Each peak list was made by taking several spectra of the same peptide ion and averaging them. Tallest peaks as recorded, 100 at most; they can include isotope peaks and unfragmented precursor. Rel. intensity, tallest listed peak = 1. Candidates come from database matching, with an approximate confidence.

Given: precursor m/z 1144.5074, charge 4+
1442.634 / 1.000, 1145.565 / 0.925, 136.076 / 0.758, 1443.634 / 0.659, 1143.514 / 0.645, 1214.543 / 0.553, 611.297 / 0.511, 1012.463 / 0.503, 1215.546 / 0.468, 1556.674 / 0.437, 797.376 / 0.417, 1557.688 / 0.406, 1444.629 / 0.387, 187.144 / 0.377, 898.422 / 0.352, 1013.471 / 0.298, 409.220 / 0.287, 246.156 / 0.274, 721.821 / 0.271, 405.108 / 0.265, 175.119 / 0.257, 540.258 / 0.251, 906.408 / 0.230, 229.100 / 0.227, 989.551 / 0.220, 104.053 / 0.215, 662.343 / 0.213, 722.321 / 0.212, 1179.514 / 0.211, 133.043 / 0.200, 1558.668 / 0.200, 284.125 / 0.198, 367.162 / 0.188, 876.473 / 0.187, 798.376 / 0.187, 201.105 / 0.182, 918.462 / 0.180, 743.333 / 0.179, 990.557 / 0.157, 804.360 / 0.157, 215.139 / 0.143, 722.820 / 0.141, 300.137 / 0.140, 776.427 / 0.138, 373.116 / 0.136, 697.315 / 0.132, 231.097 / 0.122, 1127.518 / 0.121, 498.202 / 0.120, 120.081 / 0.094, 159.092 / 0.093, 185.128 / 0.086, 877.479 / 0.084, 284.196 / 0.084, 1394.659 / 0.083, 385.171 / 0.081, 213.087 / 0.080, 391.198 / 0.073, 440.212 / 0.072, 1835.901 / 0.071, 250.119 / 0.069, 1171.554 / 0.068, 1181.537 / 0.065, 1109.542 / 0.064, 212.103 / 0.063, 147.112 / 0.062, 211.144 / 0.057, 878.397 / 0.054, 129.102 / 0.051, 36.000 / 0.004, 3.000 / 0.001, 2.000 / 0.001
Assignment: TIPHLWQIC[+57.0215]EDMTEVC[+57.0215]PDATMLN[+0.9840]YVNPMAMNTWAMYAR
ID confidence: 70%
Runners-up: TIPHLWQIC[+57.0215]EDMTEVC[+57.0215]PDATMLNYVN[+0.9840]PMAMNTWAMYAR, probability 20%
Protein match: Alpha-galactosidase (melA, P06720)
Position in protein: 126-163
Protein's organism: Escherichia coli
Assigned peaks for the first candidate: 1442.63 y12, 136.08 imm(Y), 1443.63 y12 iso1, 1214.54 y10, 611.30 y5, 1012.46 y8, 1215.55 y10 iso1, 1556.67 y13, 797.38 y6, 1557.69 y13 iso1, 1444.63 y12 iso2, 187.14 a2, 898.42 y7, 1013.47 y8 iso1, 409.22 y3, 246.16 y2, 721.82 y12²⁺, 405.11 int C[+57.0215]ED, 175.12 y1, 540.26 y4, 229.10 int PM, 989.55 b8, 104.05 imm(M), 662.34 int PHLWQ, 722.32 y12²⁺ iso1, 133.04 imm(C(cam)), 1558.67 b26-NH3²⁺, 284.13 int PDA, 876.47 b7, 798.38 y6 iso1, 201.11 int PM-CO, 990.56 b8 iso1, 804.36 b13-H2O²⁺, 215.14 b2, 722.82 y12²⁺ iso2, 300.14 int PMA, 373.12 int C[+57.0215]PD, 231.10 int TE, 159.09 imm(W), 877.48 b7 iso1, 284.20 a3, 385.17 int PDAT, 213.09 int PD, 212.10 int NP, 211.14 int IP

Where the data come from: Origin (species): Escherichia coli. Fragmentation technique: HCD.